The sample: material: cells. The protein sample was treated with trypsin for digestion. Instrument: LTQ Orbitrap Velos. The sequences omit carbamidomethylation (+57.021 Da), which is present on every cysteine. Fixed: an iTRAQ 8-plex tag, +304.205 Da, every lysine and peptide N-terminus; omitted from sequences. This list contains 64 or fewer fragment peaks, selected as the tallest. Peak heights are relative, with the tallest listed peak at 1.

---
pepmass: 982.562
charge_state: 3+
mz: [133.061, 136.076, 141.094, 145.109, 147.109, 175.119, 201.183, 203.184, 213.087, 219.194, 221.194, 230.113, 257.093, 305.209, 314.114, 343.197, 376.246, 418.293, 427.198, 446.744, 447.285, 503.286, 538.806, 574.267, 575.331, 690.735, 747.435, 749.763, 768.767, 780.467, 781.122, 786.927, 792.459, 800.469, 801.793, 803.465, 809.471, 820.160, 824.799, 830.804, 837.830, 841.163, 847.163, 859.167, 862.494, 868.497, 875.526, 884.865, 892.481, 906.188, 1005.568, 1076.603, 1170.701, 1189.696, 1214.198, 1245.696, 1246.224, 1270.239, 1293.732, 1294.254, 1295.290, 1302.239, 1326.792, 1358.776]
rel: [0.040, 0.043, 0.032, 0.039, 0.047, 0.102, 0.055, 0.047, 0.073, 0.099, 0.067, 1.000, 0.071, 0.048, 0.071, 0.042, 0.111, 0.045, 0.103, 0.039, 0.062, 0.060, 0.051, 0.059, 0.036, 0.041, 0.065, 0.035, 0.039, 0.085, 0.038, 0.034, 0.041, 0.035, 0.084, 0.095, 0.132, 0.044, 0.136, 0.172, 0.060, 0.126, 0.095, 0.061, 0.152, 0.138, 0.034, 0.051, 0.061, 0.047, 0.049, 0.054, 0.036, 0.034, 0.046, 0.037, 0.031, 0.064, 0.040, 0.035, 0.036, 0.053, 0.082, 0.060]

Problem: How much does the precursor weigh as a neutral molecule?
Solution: 2944.664 Da, i.e. (m/z − 1.00728) × 3.

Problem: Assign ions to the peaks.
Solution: 133.061 y1, 230.113 y2, 343.197 y3, 376.246 b1, 447.285 b2, 892.481 b6, 1005.568 b7, 1076.603 b8, 1189.696 b9, 786.927 b12²⁺, 1245.696 b18²⁺, 1302.239 b19²⁺, 1358.776 b20²⁺, 213.087 y2-NH3, 747.435 y11-NH3²⁺, 1293.732 b19-NH3²⁺, 305.209 whole tag

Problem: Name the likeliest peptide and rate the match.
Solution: {"AAQM(+15.99)GILALM(+15.99)VHEKLGVSLIPN": "99%"}

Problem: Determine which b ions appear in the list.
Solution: b1, b2, b6, b7, b8, b9, b12, b18, b19 and b20.